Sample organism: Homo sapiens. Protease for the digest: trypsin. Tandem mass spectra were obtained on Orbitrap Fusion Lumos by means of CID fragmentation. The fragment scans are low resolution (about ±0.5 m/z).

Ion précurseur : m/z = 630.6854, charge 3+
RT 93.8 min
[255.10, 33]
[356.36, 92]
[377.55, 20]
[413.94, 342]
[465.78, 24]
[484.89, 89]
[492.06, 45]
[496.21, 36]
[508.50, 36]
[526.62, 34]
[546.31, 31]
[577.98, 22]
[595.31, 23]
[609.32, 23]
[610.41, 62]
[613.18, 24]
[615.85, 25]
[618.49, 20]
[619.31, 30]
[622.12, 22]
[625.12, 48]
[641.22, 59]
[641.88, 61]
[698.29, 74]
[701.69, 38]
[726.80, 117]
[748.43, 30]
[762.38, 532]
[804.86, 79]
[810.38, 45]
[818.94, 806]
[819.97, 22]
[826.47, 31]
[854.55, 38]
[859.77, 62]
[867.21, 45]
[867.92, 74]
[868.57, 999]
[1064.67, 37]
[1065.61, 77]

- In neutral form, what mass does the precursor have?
  1889.034 Da, obtained as 3 × (m/z − 1.00728).

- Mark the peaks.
  255.10 [y2], 356.36 [b4²⁺], 413.94 [b5²⁺], 496.21 [y5], 609.32 [y6], 726.80 [b12²⁺], 762.38 [b13²⁺], 818.94 [b14²⁺], 826.47 [b5], 867.92 [b15²⁺], 1064.67 [y11]

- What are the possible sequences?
  (tmt)-RPLDDGVGNQLGALVH
Confidence: confident, 99%
Could also be: -

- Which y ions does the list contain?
  y2, y5, y6 and y11.

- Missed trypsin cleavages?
  Count: 0.